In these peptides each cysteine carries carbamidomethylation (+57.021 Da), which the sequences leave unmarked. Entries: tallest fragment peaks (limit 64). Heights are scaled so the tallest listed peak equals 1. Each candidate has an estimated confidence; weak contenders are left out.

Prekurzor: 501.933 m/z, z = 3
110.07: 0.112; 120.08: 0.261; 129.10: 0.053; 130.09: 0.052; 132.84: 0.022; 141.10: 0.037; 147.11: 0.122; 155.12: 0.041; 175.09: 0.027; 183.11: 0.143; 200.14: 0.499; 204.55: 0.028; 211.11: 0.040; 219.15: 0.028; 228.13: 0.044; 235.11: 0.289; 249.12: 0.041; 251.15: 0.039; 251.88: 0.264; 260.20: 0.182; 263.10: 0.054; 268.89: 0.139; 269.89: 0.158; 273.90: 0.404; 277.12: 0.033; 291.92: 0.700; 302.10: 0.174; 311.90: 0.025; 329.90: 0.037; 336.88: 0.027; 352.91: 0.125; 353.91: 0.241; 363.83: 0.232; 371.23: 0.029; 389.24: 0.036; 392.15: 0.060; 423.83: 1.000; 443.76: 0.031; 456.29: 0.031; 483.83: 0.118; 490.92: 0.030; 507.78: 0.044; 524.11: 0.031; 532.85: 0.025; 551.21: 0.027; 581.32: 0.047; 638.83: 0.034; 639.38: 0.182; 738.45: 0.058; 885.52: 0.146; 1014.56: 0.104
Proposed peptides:
1. NLDFEFVHIELK 99%
Mods: none
Theoretical neutral mass: 1502.7769 Da
Matched intensity: 31%
Bond coverage: 9 of 11
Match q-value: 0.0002
Protein: Glutathione S-transferase F7 (GSTF7, Q9SRY5)
Location: 26-37
Protein's organism: Arabidopsis thaliana
Measured neutral mass: 1502.777 Da
Order not fixed by the main ion series: N1-L2, H8-I9
Assigned peaks:
m/z 110.07: H immonium
m/z 120.08: F immonium
m/z 129.10: y1-H2O
m/z 130.09: y1-NH3
m/z 147.11: y1
m/z 200.14: a2
m/z 211.11: b2-NH3
m/z 228.13: b2
m/z 260.20: y2
m/z 371.23: y3-H2O
m/z 389.24: y3
m/z 392.15: int(DFE)
m/z 507.78: y8²⁺
m/z 581.32: y9²⁺
m/z 638.83: y10²⁺
m/z 639.38: y5
m/z 738.45: y6
m/z 885.52: y7
m/z 1014.56: y8

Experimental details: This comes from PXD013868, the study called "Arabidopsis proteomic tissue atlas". Sample origin: Arabidopsis thaliana. Recorded for this sample: strain: Columbia-0; genotype: wild type. The digest was prepared with trypsin. Note that the data were acquired on Q Exactive HF with HCD fragmentation.